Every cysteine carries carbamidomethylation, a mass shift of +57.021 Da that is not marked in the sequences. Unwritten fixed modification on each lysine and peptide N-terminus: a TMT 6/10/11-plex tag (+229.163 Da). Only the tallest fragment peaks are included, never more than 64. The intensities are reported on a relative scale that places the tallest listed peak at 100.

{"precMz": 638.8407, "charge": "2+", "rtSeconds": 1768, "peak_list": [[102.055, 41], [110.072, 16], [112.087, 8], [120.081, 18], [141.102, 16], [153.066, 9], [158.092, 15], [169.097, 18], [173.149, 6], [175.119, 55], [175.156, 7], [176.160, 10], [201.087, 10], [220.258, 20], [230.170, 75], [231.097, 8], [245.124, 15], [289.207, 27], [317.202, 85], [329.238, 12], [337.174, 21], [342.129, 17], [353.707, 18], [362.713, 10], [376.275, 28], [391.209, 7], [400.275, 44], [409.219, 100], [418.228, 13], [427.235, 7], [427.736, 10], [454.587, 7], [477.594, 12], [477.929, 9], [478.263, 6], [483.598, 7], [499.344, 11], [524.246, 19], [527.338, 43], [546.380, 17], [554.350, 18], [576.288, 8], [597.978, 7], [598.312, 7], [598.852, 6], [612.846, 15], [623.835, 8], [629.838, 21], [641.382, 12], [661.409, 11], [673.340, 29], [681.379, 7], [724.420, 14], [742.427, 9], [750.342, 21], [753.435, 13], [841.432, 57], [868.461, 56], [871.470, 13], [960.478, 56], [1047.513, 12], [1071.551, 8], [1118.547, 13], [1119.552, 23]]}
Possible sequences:
* SPLPEDFSR	99%
Elemental formula: C54[13C]4H90N13[15N]O18 | Monoisotopic mass: 1275.6662 Da | Precursor mass error: +0.5 ppm | Source protein: Cysteine--tRNA ligase (cysS, A0ABX6NER0) | Residues: 337-345 | Species: Oceanidesulfovibrio marinus | Residues whose order the peaks leave open: P2-L3, P4-E5, F7-S8
Peak assignments:
m/z 102.06: immonium E
m/z 112.09: immonium R-17
m/z 120.08: immonium F
m/z 158.09: y1-17
m/z 175.12: y1
m/z 230.17: intact tag
m/z 245.12: y2-17
m/z 289.21: a1
m/z 317.20: b1
m/z 342.13: int PED
m/z 391.21: y3-18
m/z 409.22: y3
m/z 499.34: a3
m/z 524.25: y4
m/z 527.34: b3
m/z 629.84: prec-18(2+)
m/z 750.34: y6
m/z 753.44: b5
m/z 868.46: b6
m/z 960.48: y8
Probably mixed in: VAPGSTEAEPAPWTNR, charge 3, m/z 638.00; its peaks: b2 400.28, b4 554.35, y4 576.29, b5 641.38, y5 673.34, b6 742.43, y7 841.43, b7 871.47, b9 1071.55

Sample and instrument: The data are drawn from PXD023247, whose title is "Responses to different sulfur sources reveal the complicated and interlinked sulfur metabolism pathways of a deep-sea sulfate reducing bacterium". Organism of origin: Oceanidesulfovibrio marinus. Conditions of this sample: run type: fraction series; strain: CS1; material: cells. The peptides result from digestion with trypsin. The instrument in this experiment was Q Exactive Plus; ions were fragmented by HCD.